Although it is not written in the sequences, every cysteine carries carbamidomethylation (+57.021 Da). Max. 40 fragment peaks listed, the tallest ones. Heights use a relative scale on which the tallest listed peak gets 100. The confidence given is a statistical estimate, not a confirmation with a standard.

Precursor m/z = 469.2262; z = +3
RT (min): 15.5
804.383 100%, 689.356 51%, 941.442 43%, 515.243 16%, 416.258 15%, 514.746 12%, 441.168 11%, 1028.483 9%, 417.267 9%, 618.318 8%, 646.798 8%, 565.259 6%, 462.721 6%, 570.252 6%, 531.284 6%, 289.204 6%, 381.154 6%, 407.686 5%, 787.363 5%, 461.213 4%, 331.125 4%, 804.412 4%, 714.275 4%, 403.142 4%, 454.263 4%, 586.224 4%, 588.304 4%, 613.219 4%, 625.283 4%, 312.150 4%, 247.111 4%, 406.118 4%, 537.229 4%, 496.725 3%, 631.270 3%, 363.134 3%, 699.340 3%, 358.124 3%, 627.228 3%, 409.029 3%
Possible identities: {"IYTSHDASDQIR": "99%"}
Modifications: none; Monoisotopic mass: 1404.6634 Da; Error: -4.7 ppm; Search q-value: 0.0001
Ion assignments:
  416.258 y3
  531.284 y4
  618.318 y5
  689.356 y6
  804.383 y7
  941.442 y8
  1028.483 y9
  514.746 y9++
  565.259 y10++
  646.798 y11++
  787.363 y7-NH3
  462.721 y8-NH3++
  331.125 internal SDQ

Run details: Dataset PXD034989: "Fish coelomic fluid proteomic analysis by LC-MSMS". The peptides come from proteins digested with trypsin. The data come from timsTOF Pro.